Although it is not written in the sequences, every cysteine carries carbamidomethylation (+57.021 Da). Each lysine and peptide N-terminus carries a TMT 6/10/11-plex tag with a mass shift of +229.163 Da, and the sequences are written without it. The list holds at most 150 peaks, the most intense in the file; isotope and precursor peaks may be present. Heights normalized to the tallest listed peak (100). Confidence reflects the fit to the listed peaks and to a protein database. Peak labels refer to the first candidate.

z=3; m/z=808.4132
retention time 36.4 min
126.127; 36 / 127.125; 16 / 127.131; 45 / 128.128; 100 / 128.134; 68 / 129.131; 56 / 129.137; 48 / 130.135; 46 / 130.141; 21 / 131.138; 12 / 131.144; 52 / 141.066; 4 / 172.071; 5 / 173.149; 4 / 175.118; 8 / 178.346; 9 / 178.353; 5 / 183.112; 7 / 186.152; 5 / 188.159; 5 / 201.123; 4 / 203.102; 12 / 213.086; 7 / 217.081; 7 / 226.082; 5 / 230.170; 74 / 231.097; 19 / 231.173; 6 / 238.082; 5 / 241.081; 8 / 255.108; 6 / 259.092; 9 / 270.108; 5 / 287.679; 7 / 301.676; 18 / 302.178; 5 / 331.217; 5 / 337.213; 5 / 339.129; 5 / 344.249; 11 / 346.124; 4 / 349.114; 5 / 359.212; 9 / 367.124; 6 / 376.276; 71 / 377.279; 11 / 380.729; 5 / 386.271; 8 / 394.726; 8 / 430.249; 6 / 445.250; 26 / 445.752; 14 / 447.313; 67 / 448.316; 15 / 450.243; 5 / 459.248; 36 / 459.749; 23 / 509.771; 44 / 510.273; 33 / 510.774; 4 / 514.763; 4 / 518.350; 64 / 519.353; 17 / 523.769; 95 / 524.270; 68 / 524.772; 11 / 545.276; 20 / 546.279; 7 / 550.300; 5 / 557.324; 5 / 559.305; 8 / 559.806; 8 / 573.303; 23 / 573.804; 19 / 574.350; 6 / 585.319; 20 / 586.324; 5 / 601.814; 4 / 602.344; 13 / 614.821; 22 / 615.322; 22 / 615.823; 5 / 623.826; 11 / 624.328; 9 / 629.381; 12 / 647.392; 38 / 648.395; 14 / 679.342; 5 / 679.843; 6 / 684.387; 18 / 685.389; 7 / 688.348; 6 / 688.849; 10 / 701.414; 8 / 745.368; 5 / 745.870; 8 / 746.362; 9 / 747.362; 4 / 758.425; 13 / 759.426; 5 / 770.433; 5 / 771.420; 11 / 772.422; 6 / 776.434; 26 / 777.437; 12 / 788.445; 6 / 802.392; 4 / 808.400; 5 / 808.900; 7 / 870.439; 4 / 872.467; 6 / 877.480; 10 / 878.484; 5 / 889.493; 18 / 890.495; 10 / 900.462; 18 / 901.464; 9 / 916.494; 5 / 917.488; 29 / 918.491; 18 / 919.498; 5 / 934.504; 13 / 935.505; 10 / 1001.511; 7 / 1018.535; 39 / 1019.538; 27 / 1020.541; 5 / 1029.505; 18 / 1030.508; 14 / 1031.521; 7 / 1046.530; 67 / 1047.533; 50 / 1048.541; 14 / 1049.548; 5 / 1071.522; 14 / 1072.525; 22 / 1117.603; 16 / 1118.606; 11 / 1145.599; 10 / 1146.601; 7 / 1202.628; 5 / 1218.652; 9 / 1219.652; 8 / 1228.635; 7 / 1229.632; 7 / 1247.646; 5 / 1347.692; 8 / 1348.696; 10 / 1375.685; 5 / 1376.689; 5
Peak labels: 126.13: reporter ion, 127.13: reporter ion, 127.13: reporter ion, 128.13: reporter ion, 128.13: reporter ion, 129.13: reporter ion, 129.14: reporter ion, 130.14: reporter ion, 130.14: reporter ion, 131.14: reporter ion, 131.14: reporter ion, 172.07: int. NG, 183.11: int. VT-H2O, 201.12: int. VT, 203.10: int. TE-CO, 213.09: int. TE-H2O, 217.08: int. SE, 230.17: cleaved tag, 231.10: int. TE, 231.17: cleaved tag+i, 241.08: int. EE-H2O, 259.09: int. EE, 301.68: b3(2+), 302.18: b3(2+)+i, 346.12: int. SEE, 376.28: y1, 377.28: y1+i, 386.27: b1, 394.73: b5(2+), 447.31: y2, 448.32: y2+i, 450.24: b6-H2O(2+), 459.25: b6(2+), 459.75: b6(2+)+i, 514.76: b7-H2O(2+), 518.35: y3, 519.35: y3+i, 523.77: b7(2+), 524.27: b7(2+)+i, 524.77: b7(2+)+2i, 573.30: b8(2+), 573.80: b8(2+)+i, 574.35: a3, 585.32: b3-NH3, 586.32: b3-NH3+i, 602.34: b3, 614.82: b9-H2O(2+), 615.32: b9-H2O(2+)+i, 615.82: b9-H2O(2+)+2i, 623.83: b9(2+), 624.33: b9(2+)+i, 629.38: y4-H2O, 647.39: y4, 648.40: y4+i, 679.34: b10-H2O(2+), 679.84: b10-H2O(2+)+i, 684.39: b4-NH3, 685.39: b4-NH3+i, 688.35: b10(2+), 688.85: b10(2+)+i, 701.41: b4, 745.37: b11(2+), 745.87: b11(2+)+i, 758.43: y5-H2O, 759.43: y5-H2O+i, 770.43: b5-H2O, 771.42: b5-NH3, 772.42: b5-NH3+i, 776.43: y5, 777.44: y5+i, 788.45: b5, 877.48: y6, 878.48: y6+i, 889.49: a6, 890.50: a6+i, 900.46: b6-NH3, 901.46: b6-NH3+i, 916.49: y7-H2O, 917.49: b6, 918.49: b6+i, 919.50: b6+2i, 934.50: y7, 935.51: y7+i, 1018.54: a7, 1019.54: a7+i, 1020.54: a7+2i, 1029.51: b7-NH3, 1030.51: b7-NH3+i, 1046.53: b7, 1047.53: b7+i, 1048.54: b7+2i, 1049.55: b7+3i, 1117.60: a8, 1118.61: a8+i, 1145.60: b8, 1146.60: b8+i, 1228.64: b9-H2O, 1229.63: b9-H2O+i, 1347.69: a10, 1348.70: a10+i, 1375.69: b10, 1376.69: b10+i
First choice: RSEVSEEVTENGTEEAAK
Reliability: firm
PTMs: only the fixed ones | Molecular formula: C94[13C]8H169N25[15N]2O40 | Mass error: -2.1 ppm | Share of listed intensity explained: 83% | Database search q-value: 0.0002 | Protein match: DNA-directed RNA polymerase I subunit RPA43 (POLR1F, Q3B726) | Residues: 207-224 | Taxon: Homo sapiens | Order not shown by the fragments: S2-E3

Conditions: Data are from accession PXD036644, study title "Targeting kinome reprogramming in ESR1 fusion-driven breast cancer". The study's record names Homo sapiens and Mus musculus. Sample conditions: material: patient-derived xenograft tumor; clinical group: ER-positive breast cancer; fraction: 04. Proteins were cut into peptides with trypsin. The mass spectrometer used was LTQ Orbitrap, with HCD as the fragmentation method.